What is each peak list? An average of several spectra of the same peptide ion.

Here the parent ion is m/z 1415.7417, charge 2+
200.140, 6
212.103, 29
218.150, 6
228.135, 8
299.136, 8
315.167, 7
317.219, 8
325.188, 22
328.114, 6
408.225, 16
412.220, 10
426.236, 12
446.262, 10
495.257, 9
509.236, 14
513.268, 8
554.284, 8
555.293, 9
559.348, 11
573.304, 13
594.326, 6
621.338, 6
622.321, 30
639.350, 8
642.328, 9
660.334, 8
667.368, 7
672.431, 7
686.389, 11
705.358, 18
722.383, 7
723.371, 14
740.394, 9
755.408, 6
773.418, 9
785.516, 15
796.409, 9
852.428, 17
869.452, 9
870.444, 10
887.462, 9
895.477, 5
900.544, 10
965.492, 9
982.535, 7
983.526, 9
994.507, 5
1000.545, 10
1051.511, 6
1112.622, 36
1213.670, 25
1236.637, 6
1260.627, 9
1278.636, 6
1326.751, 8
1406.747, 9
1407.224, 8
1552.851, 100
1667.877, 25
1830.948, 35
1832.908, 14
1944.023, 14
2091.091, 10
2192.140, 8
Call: QVSPNLTFIYDPEITPDDLLLEVAK - 99%
Molecular formula: C130H204N28O42
Calculated monoisotopic mass: 2829.4688 Da
Matched intensity: 79%
Source protein: Uncharacterized protein YjjI (yjjI, P37342)
Residues: 182-206
Organism: Escherichia coli
Stretches of unproven order: Q1-V2, N5-L6, P12-E13, P16-D17, A24-K25
Annotation:
218.150: y2
317.219: y3
446.262: y4
559.348: y5
672.431: y6
785.516: y7
900.544: y8
1112.622: y10
1213.670: y11
1326.751: y12
1552.851: y14
1667.877: y15
1830.948: y16
1944.023: y17
2091.091: y18
2192.140: y19
228.135: b2
315.167: b3
412.220: b4
639.350: b6
740.394: b7
887.462: b8
1000.545: b9
1278.636: b11
509.236: b5-NH3
621.338: b6-H2O
622.321: b6-NH3
722.383: b7-H2O
723.371: b7-NH3
869.452: b8-H2O
870.444: b8-NH3
982.535: b9-H2O
983.526: b9-NH3
1260.627: b11-H2O
200.140: a2
1406.747: p-H2O++
1407.224: p-NH3++
212.103: int(PN)
299.136: int(SPN)
325.188: int(PNL)
328.114: int(PDD)
426.236: int(PNLT)
554.284: int(PDDLL)
573.304: int(PNLTF)
667.368: int(PDDLLL)
686.389: int(PNLTFI)

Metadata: Material from Escherichia coli was analysed. Precursors were fragmented using HCD.